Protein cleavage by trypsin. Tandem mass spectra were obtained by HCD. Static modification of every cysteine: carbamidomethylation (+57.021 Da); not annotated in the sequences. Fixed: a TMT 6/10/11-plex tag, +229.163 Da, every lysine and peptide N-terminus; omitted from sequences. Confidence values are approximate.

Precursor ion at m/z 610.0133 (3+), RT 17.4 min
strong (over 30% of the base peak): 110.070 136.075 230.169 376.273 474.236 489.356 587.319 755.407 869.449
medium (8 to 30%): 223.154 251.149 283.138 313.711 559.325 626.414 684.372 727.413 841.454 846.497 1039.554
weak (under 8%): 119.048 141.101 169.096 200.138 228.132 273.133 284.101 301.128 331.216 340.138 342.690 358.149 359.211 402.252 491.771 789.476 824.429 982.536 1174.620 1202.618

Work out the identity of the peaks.
376.273	y1 +K
489.356	y2 +L
626.414	y3 +H
313.711	y3²⁺
789.476	y4 +Y
846.497	y5 +G
359.211	b1 +E
474.236	b2 +D
587.319	b3 +L
684.372	b4 +P
755.407	b5 +A
869.449	b6 +N
982.536	b7 +L
1039.554	b8 +G
1202.618	b9 +Y
331.216	a1
559.325	a3
727.413	a5
841.454	a6
1174.620	a9
141.101	internal PA-CO
169.096	internal PA
200.138	internal NL-CO
223.154	internal HL-CO
228.132	internal NL
251.149	internal HL
273.133	internal YH-CO
283.138	internal PAN
301.128	internal YH
358.149	internal GYH
110.070	imm H
136.075	imm Y
230.169	whole tag

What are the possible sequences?
EDLPANLGYHLK
ID confidence: confident
Other contenders: -

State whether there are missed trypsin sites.
None.